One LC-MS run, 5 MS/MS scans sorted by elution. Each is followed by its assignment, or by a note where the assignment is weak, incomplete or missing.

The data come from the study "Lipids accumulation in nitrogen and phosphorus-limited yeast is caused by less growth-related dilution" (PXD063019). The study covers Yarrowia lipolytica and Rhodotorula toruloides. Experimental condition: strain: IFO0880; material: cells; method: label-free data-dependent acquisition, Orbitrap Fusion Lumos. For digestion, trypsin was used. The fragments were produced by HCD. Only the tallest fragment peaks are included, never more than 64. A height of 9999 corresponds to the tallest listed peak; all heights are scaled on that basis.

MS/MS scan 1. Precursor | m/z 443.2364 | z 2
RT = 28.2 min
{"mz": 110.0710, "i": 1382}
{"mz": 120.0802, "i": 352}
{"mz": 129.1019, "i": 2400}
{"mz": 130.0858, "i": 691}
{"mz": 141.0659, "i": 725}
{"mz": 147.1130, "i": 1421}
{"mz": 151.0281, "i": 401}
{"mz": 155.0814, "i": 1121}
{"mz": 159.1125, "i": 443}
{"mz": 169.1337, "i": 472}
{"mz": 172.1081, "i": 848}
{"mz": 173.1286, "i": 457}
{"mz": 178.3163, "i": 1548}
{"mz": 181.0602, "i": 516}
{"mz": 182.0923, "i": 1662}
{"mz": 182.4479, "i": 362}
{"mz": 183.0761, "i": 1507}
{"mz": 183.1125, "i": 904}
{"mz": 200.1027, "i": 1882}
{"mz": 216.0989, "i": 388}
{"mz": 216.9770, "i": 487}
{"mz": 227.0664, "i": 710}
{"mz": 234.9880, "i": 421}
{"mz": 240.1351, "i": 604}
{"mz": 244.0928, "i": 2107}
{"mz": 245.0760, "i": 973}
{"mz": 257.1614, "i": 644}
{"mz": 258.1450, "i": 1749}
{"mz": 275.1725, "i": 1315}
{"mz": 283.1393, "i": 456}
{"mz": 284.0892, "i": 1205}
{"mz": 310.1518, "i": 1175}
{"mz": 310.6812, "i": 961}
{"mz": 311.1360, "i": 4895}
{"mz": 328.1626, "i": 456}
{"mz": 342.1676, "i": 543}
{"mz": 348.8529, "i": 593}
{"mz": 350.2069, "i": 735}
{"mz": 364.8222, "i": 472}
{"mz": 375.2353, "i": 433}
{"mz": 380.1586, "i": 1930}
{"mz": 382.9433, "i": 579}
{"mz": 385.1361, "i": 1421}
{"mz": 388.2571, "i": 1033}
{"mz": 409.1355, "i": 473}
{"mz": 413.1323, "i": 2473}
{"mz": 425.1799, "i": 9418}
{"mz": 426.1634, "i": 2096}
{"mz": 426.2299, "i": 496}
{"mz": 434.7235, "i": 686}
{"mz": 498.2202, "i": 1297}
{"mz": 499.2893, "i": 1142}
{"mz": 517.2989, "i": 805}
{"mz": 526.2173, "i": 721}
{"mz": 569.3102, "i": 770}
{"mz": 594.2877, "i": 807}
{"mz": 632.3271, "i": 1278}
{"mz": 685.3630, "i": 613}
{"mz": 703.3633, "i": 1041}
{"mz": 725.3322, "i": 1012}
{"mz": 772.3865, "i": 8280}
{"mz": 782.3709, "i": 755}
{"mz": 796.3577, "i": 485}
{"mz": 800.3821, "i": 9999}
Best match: IS[-18.0106]ADELQK
Confidence: 90%
Other candidates: n/a
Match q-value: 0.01 | Observed mass: 884.458 Da
Matched peaks:
{"mz": 110.0710, "i": 1382} <unassigned>
{"mz": 120.0802, "i": 352} <unassigned>
{"mz": 129.1019, "i": 2400} <y1-H2O>
{"mz": 130.0858, "i": 691} <y1-NH3>
{"mz": 141.0659, "i": 725} <unassigned>
{"mz": 147.1130, "i": 1421} <y1>
{"mz": 151.0281, "i": 401} <unassigned>
{"mz": 155.0814, "i": 1121} <unassigned>
{"mz": 159.1125, "i": 443} <unassigned>
{"mz": 169.1337, "i": 472} <unassigned>
{"mz": 172.1081, "i": 848} <unassigned>
{"mz": 173.1286, "i": 457} <unassigned>
{"mz": 178.3163, "i": 1548} <unassigned>
{"mz": 181.0602, "i": 516} <unassigned>
{"mz": 182.0923, "i": 1662} <unassigned>
{"mz": 182.4479, "i": 362} <unassigned>
{"mz": 183.0761, "i": 1507} <unassigned>
{"mz": 183.1125, "i": 904} <b2>
{"mz": 200.1027, "i": 1882} <unassigned>
{"mz": 216.0989, "i": 388} <unassigned>
{"mz": 216.9770, "i": 487} <unassigned>
{"mz": 227.0664, "i": 710} <unassigned>
{"mz": 234.9880, "i": 421} <unassigned>
{"mz": 240.1351, "i": 604} <unassigned>
{"mz": 244.0928, "i": 2107} <unassigned>
{"mz": 245.0760, "i": 973} <unassigned>
{"mz": 257.1614, "i": 644} <y2-H2O>
{"mz": 258.1450, "i": 1749} <y2-NH3>
{"mz": 275.1725, "i": 1315} <y2>
{"mz": 283.1393, "i": 456} <unassigned>
{"mz": 284.0892, "i": 1205} <unassigned>
{"mz": 310.1518, "i": 1175} <unassigned>
{"mz": 310.6812, "i": 961} <unassigned>
{"mz": 311.1360, "i": 4895} <unassigned>
{"mz": 328.1626, "i": 456} <unassigned>
{"mz": 342.1676, "i": 543} <unassigned>
{"mz": 348.8529, "i": 593} <unassigned>
{"mz": 350.2069, "i": 735} <unassigned>
{"mz": 364.8222, "i": 472} <unassigned>
{"mz": 375.2353, "i": 433} <unassigned>
{"mz": 380.1586, "i": 1930} <unassigned>
{"mz": 382.9433, "i": 579} <unassigned>
{"mz": 385.1361, "i": 1421} <internal S[-18.0106]ADE>
{"mz": 388.2571, "i": 1033} <y3>
{"mz": 409.1355, "i": 473} <unassigned>
{"mz": 413.1323, "i": 2473} <unassigned>
{"mz": 425.1799, "i": 9418} <unassigned>
{"mz": 426.1634, "i": 2096} <unassigned>
{"mz": 426.2299, "i": 496} <unassigned>
{"mz": 434.7235, "i": 686} <p-NH3^2+>
{"mz": 498.2202, "i": 1297} <b5>
{"mz": 499.2893, "i": 1142} <y4-H2O>
{"mz": 517.2989, "i": 805} <y4>
{"mz": 526.2173, "i": 721} <unassigned>
{"mz": 569.3102, "i": 770} <unassigned>
{"mz": 594.2877, "i": 807} <unassigned>
{"mz": 632.3271, "i": 1278} <y5>
{"mz": 685.3630, "i": 613} <unassigned>
{"mz": 703.3633, "i": 1041} <y6>
{"mz": 725.3322, "i": 1012} <unassigned>
{"mz": 772.3865, "i": 8280} <y7>
{"mz": 782.3709, "i": 755} <unassigned>
{"mz": 796.3577, "i": 485} <unassigned>
{"mz": 800.3821, "i": 9999} <unassigned>

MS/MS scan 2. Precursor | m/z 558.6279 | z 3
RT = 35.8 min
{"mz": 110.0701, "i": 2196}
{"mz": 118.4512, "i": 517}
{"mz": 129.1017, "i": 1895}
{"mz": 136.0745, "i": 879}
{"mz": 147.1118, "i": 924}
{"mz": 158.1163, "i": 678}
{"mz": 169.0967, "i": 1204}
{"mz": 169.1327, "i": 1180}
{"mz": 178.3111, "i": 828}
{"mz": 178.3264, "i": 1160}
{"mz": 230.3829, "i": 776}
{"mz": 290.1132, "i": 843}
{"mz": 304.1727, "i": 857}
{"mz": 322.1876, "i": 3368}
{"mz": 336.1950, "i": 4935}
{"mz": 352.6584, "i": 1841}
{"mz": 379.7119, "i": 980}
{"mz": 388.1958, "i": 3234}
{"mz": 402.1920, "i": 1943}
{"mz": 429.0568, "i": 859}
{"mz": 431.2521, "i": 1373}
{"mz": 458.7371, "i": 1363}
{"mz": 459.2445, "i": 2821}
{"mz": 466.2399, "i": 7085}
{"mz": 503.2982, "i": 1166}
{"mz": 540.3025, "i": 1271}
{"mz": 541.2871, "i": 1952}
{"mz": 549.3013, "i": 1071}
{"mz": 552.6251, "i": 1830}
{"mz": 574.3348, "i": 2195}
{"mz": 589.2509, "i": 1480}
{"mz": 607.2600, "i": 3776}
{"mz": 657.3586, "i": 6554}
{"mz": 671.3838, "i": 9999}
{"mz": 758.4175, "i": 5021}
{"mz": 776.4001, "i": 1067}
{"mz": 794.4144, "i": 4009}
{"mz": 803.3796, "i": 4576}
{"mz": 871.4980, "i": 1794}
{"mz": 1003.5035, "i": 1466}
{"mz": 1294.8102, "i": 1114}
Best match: SAHH[+15.9949]SAPVLSPATVQR
Confidence: 20%
Other candidates: SAH[+15.9949]HSAPVLSPATVQR 20%
Observed mass: 1672.862 Da
Matched peaks under the best match:
{"mz": 110.0701, "i": 2196} <H immonium>
{"mz": 118.4512, "i": 517} <unassigned>
{"mz": 129.1017, "i": 1895} <unassigned>
{"mz": 136.0745, "i": 879} <unassigned>
{"mz": 147.1118, "i": 924} <unassigned>
{"mz": 158.1163, "i": 678} <unassigned>
{"mz": 169.0967, "i": 1204} <internal AP>
{"mz": 169.1327, "i": 1180} <unassigned>
{"mz": 178.3111, "i": 828} <unassigned>
{"mz": 178.3264, "i": 1160} <unassigned>
{"mz": 230.3829, "i": 776} <unassigned>
{"mz": 290.1132, "i": 843} <unassigned>
{"mz": 304.1727, "i": 857} <unassigned>
{"mz": 322.1876, "i": 3368} <unassigned>
{"mz": 336.1950, "i": 4935} <y6^2+>
{"mz": 352.6584, "i": 1841} <b7^2+>
{"mz": 379.7119, "i": 980} <y7^2+>
{"mz": 388.1958, "i": 3234} <unassigned>
{"mz": 402.1920, "i": 1943} <b8^2+>
{"mz": 429.0568, "i": 859} <unassigned>
{"mz": 431.2521, "i": 1373} <unassigned>
{"mz": 458.7371, "i": 1363} <b9^2+>
{"mz": 459.2445, "i": 2821} <unassigned>
{"mz": 466.2399, "i": 7085} <unassigned>
{"mz": 503.2982, "i": 1166} <y4>
{"mz": 540.3025, "i": 1271} <unassigned>
{"mz": 541.2871, "i": 1952} <unassigned>
{"mz": 549.3013, "i": 1071} <unassigned>
{"mz": 552.6251, "i": 1830} <p-H2O^3+>
{"mz": 574.3348, "i": 2195} <y5>
{"mz": 589.2509, "i": 1480} <b6-H2O>
{"mz": 607.2600, "i": 3776} <b6>
{"mz": 657.3586, "i": 6554} <unassigned>
{"mz": 671.3838, "i": 9999} <y6>
{"mz": 758.4175, "i": 5021} <y7>
{"mz": 776.4001, "i": 1067} <unassigned>
{"mz": 794.4144, "i": 4009} <unassigned>
{"mz": 803.3796, "i": 4576} <b8>
{"mz": 871.4980, "i": 1794} <y8>
{"mz": 1003.5035, "i": 1466} <b10>
{"mz": 1294.8102, "i": 1114} <unassigned>

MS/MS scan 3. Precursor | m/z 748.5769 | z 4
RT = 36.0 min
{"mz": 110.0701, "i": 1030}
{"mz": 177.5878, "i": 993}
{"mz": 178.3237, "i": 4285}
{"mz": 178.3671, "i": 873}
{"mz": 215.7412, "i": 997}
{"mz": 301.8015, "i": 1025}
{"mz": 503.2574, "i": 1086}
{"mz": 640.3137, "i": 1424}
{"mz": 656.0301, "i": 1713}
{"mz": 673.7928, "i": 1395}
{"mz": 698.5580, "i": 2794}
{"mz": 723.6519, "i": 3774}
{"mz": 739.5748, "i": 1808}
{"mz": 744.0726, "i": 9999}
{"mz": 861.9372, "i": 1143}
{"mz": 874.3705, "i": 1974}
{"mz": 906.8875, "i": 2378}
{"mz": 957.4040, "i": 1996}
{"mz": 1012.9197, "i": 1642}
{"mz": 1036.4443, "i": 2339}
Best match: EAVAHADEPSATMDDHFAEAQQHQAER
Confidence: 90%
Other candidates: n/a
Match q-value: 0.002 | Source protein: Proteophosphoglycan ppg1 (FGENESH: predicted gene_1.696, A0A0K3C8M9) | Observed mass: 2990.278 Da
Matched peaks:
{"mz": 110.0701, "i": 1030} <H immonium>
{"mz": 177.5878, "i": 993} <unassigned>
{"mz": 178.3237, "i": 4285} <unassigned>
{"mz": 178.3671, "i": 873} <unassigned>
{"mz": 215.7412, "i": 997} <unassigned>
{"mz": 301.8015, "i": 1025} <unassigned>
{"mz": 503.2574, "i": 1086} <y4>
{"mz": 640.3137, "i": 1424} <y5>
{"mz": 656.0301, "i": 1713} <unassigned>
{"mz": 673.7928, "i": 1395} <y24^4+>
{"mz": 698.5580, "i": 2794} <y25^4+>
{"mz": 723.6519, "i": 3774} <y19^3+>
{"mz": 739.5748, "i": 1808} <unassigned>
{"mz": 744.0726, "i": 9999} <p-H2O^4+>
{"mz": 861.9372, "i": 1143} <unassigned>
{"mz": 874.3705, "i": 1974} <y23^3+>
{"mz": 906.8875, "i": 2378} <y15^2+>
{"mz": 957.4040, "i": 1996} <y16^2+>
{"mz": 1012.9197, "i": 1642} <b19^2+>
{"mz": 1036.4443, "i": 2339} <y18^2+>

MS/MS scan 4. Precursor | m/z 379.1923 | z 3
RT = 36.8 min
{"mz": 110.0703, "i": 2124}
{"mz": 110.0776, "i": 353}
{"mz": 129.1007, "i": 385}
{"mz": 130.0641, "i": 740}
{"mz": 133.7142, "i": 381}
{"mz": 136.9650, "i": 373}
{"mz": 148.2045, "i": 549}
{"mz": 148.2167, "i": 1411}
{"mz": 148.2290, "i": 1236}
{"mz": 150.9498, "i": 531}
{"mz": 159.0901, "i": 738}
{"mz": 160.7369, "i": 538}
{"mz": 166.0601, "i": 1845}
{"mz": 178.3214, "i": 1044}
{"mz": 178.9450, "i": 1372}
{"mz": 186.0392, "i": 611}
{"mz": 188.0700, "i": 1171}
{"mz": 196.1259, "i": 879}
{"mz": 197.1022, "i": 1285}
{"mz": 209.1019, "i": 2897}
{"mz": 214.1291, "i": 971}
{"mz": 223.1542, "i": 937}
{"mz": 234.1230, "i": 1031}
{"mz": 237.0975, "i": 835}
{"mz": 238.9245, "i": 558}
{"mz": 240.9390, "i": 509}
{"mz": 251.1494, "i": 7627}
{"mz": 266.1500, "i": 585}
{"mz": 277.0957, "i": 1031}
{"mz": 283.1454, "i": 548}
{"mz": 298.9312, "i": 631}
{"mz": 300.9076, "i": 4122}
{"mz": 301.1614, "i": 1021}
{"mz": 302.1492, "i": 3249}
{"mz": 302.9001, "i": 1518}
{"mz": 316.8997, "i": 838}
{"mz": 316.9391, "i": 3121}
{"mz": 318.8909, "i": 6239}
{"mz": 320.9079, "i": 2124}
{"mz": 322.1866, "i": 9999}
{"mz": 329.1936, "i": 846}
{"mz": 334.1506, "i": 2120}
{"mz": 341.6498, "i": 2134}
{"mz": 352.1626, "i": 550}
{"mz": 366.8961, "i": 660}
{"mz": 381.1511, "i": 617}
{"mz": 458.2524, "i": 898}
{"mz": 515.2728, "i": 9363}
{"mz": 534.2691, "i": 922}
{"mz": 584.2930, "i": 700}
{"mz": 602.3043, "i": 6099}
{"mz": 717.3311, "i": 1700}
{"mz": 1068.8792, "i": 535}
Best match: IHAPDSGRPW
Confidence: 99%
Other candidates: n/a
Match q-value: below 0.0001 | Source protein: ATP-citrate synthase (FGENESH: predicted gene_11.31, A0A0K3CJ29) | Observed mass: 1134.555 Da
Matched peaks:
{"mz": 110.0703, "i": 2124} <H immonium>
{"mz": 110.0776, "i": 353} <unassigned>
{"mz": 129.1007, "i": 385} <unassigned>
{"mz": 130.0641, "i": 740} <unassigned>
{"mz": 133.7142, "i": 381} <unassigned>
{"mz": 136.9650, "i": 373} <unassigned>
{"mz": 148.2045, "i": 549} <unassigned>
{"mz": 148.2167, "i": 1411} <unassigned>
{"mz": 148.2290, "i": 1236} <unassigned>
{"mz": 150.9498, "i": 531} <unassigned>
{"mz": 159.0901, "i": 738} <W immonium>
{"mz": 160.7369, "i": 538} <unassigned>
{"mz": 166.0601, "i": 1845} <unassigned>
{"mz": 178.3214, "i": 1044} <unassigned>
{"mz": 178.9450, "i": 1372} <unassigned>
{"mz": 186.0392, "i": 611} <unassigned>
{"mz": 188.0700, "i": 1171} <unassigned>
{"mz": 196.1259, "i": 879} <unassigned>
{"mz": 197.1022, "i": 1285} <unassigned>
{"mz": 209.1019, "i": 2897} <internal HA>
{"mz": 214.1291, "i": 971} <internal GR>
{"mz": 223.1542, "i": 937} <a2>
{"mz": 234.1230, "i": 1031} <unassigned>
{"mz": 237.0975, "i": 835} <unassigned>
{"mz": 238.9245, "i": 558} <unassigned>
{"mz": 240.9390, "i": 509} <unassigned>
{"mz": 251.1494, "i": 7627} <b2>
{"mz": 266.1500, "i": 585} <unassigned>
{"mz": 277.0957, "i": 1031} <unassigned>
{"mz": 283.1454, "i": 548} <unassigned>
{"mz": 298.9312, "i": 631} <unassigned>
{"mz": 300.9076, "i": 4122} <unassigned>
{"mz": 301.1614, "i": 1021} <internal SGR>
{"mz": 302.1492, "i": 3249} <y2>
{"mz": 302.9001, "i": 1518} <unassigned>
{"mz": 316.8997, "i": 838} <unassigned>
{"mz": 316.9391, "i": 3121} <unassigned>
{"mz": 318.8909, "i": 6239} <unassigned>
{"mz": 320.9079, "i": 2124} <unassigned>
{"mz": 322.1866, "i": 9999} <b3>
{"mz": 329.1936, "i": 846} <unassigned>
{"mz": 334.1506, "i": 2120} <unassigned>
{"mz": 341.6498, "i": 2134} <unassigned>
{"mz": 352.1626, "i": 550} <unassigned>
{"mz": 366.8961, "i": 660} <unassigned>
{"mz": 381.1511, "i": 617} <unassigned>
{"mz": 458.2524, "i": 898} <y3>
{"mz": 515.2728, "i": 9363} <y4>
{"mz": 534.2691, "i": 922} <b5>
{"mz": 584.2930, "i": 700} <y5-H2O>
{"mz": 602.3043, "i": 6099} <y5>
{"mz": 717.3311, "i": 1700} <y6>
{"mz": 1068.8792, "i": 535} <unassigned>

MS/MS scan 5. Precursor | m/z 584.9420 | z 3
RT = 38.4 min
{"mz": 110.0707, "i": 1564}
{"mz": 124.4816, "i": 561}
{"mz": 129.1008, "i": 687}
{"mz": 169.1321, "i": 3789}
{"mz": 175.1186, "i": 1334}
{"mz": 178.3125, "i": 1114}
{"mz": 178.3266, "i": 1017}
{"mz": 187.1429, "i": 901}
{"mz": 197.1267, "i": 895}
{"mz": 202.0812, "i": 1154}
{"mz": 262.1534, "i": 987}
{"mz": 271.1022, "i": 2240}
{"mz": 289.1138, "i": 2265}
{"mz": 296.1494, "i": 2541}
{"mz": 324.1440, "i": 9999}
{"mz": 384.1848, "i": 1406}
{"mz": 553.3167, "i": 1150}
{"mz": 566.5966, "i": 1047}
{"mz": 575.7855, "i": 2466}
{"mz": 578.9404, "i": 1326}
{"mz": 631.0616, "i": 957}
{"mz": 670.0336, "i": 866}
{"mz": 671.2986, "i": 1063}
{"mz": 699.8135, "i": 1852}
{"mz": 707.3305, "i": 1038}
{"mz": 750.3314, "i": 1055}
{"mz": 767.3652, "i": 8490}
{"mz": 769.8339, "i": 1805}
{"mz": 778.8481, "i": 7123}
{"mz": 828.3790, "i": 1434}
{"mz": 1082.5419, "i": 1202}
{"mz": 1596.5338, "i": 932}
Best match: PVGTGSGDGDDELHLQR
Confidence: 90%
Other candidates: n/a
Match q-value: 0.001 | Observed mass: 1751.804 Da
Matched peaks:
{"mz": 110.0707, "i": 1564} <H immonium>
{"mz": 124.4816, "i": 561} <unassigned>
{"mz": 129.1008, "i": 687} <unassigned>
{"mz": 169.1321, "i": 3789} <a2>
{"mz": 175.1186, "i": 1334} <y1>
{"mz": 178.3125, "i": 1114} <unassigned>
{"mz": 178.3266, "i": 1017} <unassigned>
{"mz": 187.1429, "i": 901} <unassigned>
{"mz": 197.1267, "i": 895} <b2>
{"mz": 202.0812, "i": 1154} <internal GSG>
{"mz": 262.1534, "i": 987} <unassigned>
{"mz": 271.1022, "i": 2240} <unassigned>
{"mz": 289.1138, "i": 2265} <unassigned>
{"mz": 296.1494, "i": 2541} <unassigned>
{"mz": 324.1440, "i": 9999} <unassigned>
{"mz": 384.1848, "i": 1406} <unassigned>
{"mz": 553.3167, "i": 1150} <y4>
{"mz": 566.5966, "i": 1047} <unassigned>
{"mz": 575.7855, "i": 2466} <unassigned>
{"mz": 578.9404, "i": 1326} <p-H2O^3+>
{"mz": 631.0616, "i": 957} <unassigned>
{"mz": 670.0336, "i": 866} <unassigned>
{"mz": 671.2986, "i": 1063} <b8>
{"mz": 699.8135, "i": 1852} <y13^2+>
{"mz": 707.3305, "i": 1038} <unassigned>
{"mz": 750.3314, "i": 1055} <y14^2+>
{"mz": 767.3652, "i": 8490} <unassigned>
{"mz": 769.8339, "i": 1805} <y15-H2O^2+>
{"mz": 778.8481, "i": 7123} <y15^2+>
{"mz": 828.3790, "i": 1434} <y16^2+>
{"mz": 1082.5419, "i": 1202} <y9>
{"mz": 1596.5338, "i": 932} <unassigned>